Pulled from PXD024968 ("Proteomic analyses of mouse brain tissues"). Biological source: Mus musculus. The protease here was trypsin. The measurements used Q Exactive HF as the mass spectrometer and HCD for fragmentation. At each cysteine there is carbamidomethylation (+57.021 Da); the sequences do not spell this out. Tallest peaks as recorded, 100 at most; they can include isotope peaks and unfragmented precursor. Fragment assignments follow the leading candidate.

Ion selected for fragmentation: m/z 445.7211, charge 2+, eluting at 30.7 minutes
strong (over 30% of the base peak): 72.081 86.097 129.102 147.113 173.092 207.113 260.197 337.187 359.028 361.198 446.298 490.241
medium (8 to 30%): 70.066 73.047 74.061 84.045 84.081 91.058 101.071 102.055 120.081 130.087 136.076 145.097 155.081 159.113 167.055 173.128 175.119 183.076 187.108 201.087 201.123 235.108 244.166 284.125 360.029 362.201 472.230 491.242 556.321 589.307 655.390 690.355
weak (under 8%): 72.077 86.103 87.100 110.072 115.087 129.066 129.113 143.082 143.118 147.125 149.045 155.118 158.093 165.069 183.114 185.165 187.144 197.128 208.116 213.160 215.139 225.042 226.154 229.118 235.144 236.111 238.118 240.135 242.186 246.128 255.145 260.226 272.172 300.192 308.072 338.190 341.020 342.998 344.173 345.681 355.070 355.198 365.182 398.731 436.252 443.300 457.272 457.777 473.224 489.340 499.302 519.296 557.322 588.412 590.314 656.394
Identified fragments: 175.119 y1 +R | 361.198 y2 +W | 490.241 y3 +E | 589.307 y4 +V | 690.355 y5 +T | 345.681 y5++ | 201.087 b2 +EA | 158.093 y1-NH3 | 344.173 y2-NH3 | 472.230 y3-H2O | 183.076 b2-H2O | 284.125 b3-H2O | 102.055 a1 | 173.092 a2 | 72.081 V immonium | 74.061 T immonium | 84.045 E-H2O immonium | 129.113 R immonium | 362.201 y2 isotope | 491.242 y3 isotope | 590.314 y4 isotope
Candidate: EATVEWR
Confidence in the match: 0.98
Other candidates: none
Modified residues: none
Matched intensity: 28%
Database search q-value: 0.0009
Protein match: Obscurin (Obscn, A2AAJ9)
Species: Mus musculus
Precursor neutral mass: 889.428 Da